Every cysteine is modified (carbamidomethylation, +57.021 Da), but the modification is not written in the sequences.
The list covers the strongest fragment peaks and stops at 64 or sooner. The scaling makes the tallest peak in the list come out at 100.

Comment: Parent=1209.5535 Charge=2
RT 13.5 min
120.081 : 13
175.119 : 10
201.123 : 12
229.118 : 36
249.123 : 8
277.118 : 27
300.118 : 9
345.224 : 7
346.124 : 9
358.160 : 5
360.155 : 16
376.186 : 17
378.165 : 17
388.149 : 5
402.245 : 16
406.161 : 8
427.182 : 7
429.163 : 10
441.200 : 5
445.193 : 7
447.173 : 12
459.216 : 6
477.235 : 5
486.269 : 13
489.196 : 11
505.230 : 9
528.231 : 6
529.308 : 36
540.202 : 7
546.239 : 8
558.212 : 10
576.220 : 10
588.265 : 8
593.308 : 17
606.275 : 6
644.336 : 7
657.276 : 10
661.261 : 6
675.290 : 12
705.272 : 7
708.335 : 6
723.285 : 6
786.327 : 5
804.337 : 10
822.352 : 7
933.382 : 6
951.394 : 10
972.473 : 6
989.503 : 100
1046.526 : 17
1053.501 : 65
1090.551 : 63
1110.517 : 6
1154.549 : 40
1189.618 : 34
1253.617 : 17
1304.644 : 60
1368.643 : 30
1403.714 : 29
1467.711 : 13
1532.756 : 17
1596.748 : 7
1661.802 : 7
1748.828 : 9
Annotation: 175.119 [y1] | 345.224 [y3] | 593.308 [y5] | 708.335 [y6] | 1053.501 [y9] | 1154.549 [y10] | 1253.617 [y11] | 1368.643 [y12] | 1467.711 [y13] | 1596.748 [y14] | 229.118 [b2] | 376.186 [b3] | 505.230 [b4] | 606.275 [b5] | 822.352 [b7] | 951.394 [b8] | 529.308 [y5-CH4SO] | 644.336 [y6-CH4SO] | 989.503 [y9-CH4SO] | 1090.551 [y10-CH4SO] | 1189.618 [y11-CH4SO] | 1304.644 [y12-CH4SO] | 1403.714 [y13-CH4SO] | 1532.756 [y14-CH4SO] | 1661.802 [y15-CH4SO] | 1748.828 [y16-CH4SO] | 588.265 [b5-H2O] | 804.337 [b7-H2O] | 933.382 [b8-H2O] | 201.123 [a2] | 477.235 [a4] | 346.124 [internal-SEE] | 358.160 [internal-EEV] | 360.155 [internal-FET-H2O] | 378.165 [internal-FET] | 388.149 [internal-EFE-H2O] | 406.161 [internal-EFE] | 445.193 [internal-SEEV] | 447.173 [internal-ETSE] | 120.081 [imm F]
Peptide call: VEFETSEEVDVTPTFDTM(ox)GLR
ID confidence: near certain, 99%
Alternative assignments: none found
Error: -0.8 ppm
Explained intensity: 78%
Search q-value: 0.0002
Residues whose order the peaks leave open: V1-E2, S6-E7, P13-F15, T17-M18, G19-L20

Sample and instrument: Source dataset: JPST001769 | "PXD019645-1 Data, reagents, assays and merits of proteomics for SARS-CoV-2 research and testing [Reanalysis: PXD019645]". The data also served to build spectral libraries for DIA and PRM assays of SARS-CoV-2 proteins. Digestion: trypsin. Instrument for these spectra: Orbitrap Fusion Lumos.